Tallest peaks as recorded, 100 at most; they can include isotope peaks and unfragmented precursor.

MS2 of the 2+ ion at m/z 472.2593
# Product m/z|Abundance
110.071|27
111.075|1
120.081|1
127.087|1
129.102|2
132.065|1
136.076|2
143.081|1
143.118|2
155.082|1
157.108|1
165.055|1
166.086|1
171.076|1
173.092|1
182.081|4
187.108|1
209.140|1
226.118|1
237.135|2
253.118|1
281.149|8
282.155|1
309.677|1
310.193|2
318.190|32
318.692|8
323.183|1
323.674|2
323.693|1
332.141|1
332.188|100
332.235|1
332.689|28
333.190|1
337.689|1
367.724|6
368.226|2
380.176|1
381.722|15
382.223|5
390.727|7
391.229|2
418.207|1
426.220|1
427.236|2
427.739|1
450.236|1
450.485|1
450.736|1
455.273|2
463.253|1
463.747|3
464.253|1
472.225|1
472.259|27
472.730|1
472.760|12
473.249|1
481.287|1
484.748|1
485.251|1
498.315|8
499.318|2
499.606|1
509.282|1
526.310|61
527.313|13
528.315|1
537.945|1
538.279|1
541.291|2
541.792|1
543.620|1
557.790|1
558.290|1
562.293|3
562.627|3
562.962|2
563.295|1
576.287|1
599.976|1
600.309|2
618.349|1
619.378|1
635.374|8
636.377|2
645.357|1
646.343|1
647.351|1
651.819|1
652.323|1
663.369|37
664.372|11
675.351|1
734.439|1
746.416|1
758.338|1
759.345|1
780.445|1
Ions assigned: y1 +Y at 182.08, y2 +V at 281.15, y3 +H at 418.21, b5 at 455.27, b6 +A at 526.31, b7 +H at 663.37, b7(2+) at 332.19, b8(2+) +V at 381.72, b6-NH3 at 509.28, b7-H2O at 645.36, b7-NH3 at 646.34, b7-H2O(2+) at 323.18, b7-NH3(2+) at 323.67, a6 at 498.32, a7 at 635.37, prec-H2O(2+) at 463.25, prec-NH3(2+) at 463.75, prec(2+) at 472.26, HV-CO internal at 209.14, HV internal at 237.14, H immonium at 110.07, Y immonium at 136.08, H immonium+i at 111.08, y2+i at 282.16, b7(2+)+i at 332.69, b7(2+)+2i at 333.19, b8(2+)+i at 382.22, prec-NH3(2+)+i at 464.25, prec(2+)+i at 472.76, a6+i at 499.32, b6+i at 527.31, b6+2i at 528.32, a7+i at 636.38, b7-NH3+i at 647.35, b7+i at 664.37
Putative IDs:
1. RLAGGAHVY | 0.99
Elemental formula: C42H66N14O11 | Monoisotopic mass: 942.5035 Da | Mass error: +0.5 ppm | Intensity explained: 77% | Cleavages seen: 4 of 8 | Source protein: Adhesion G protein-coupled receptor A3 (ADGRA3, Q8IWK6) | Residues: 525-533 | Measured neutral mass: 942.504 Da | Residues whose order the peaks leave open: R1-G5

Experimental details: The biological material was derived from Homo sapiens. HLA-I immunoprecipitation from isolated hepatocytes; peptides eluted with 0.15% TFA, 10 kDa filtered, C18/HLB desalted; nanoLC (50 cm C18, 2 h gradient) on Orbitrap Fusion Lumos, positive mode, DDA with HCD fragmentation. Experimental condition: extract: HLA-I bound peptides (immunoprecipitation). Protease digestion: not performed. Recorded with HCD fragmentation (instrument: Orbitrap Fusion Lumos).